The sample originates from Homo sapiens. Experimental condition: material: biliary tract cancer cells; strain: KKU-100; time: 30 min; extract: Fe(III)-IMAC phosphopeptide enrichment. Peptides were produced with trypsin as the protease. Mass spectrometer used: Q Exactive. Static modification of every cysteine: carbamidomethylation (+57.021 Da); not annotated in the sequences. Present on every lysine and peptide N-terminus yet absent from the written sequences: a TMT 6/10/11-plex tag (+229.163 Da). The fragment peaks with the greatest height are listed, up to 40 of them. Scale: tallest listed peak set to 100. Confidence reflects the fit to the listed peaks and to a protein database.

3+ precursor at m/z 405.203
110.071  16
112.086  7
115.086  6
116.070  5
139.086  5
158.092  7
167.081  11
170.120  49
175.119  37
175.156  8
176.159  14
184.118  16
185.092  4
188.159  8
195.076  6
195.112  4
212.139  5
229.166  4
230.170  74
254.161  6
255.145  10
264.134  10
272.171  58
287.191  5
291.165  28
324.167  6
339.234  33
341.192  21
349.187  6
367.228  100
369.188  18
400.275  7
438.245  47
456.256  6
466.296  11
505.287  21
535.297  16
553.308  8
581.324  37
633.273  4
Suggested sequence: HVDPPS(ph)PR (confidence 0.99)
Modified residues: phosphorylation on S6; Calculated monoisotopic mass: 1212.5855 Da; Cleavages seen: 5 of 7; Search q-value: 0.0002; Species: Homo sapiens; Order taken from the database: P4-S6
Assigned peaks: 175.12 [y(1) +R] | 272.17 [y(2) +P] | 633.27 [y(5) +PPS(ph)] | 367.23 [b(1) +H] | 184.12 [b(1)++] | 466.30 [b(2) +V] | 581.32 [b(3) +D] | 291.17 [b(3)++] | 158.09 [y(1)-NH3] | 254.16 [y(2)-H2O] | 255.15 [y(2)-NH3] | 341.19 [y(3)-H3PO4] | 438.25 [y(4)-H3PO4] | 535.30 [y(5)-H3PO4] | 339.23 [a(1)] | 195.11 [PP internal] | 110.07 [Imm-H] | 112.09 [Imm-R-NH3] | 230.17 [intact tag]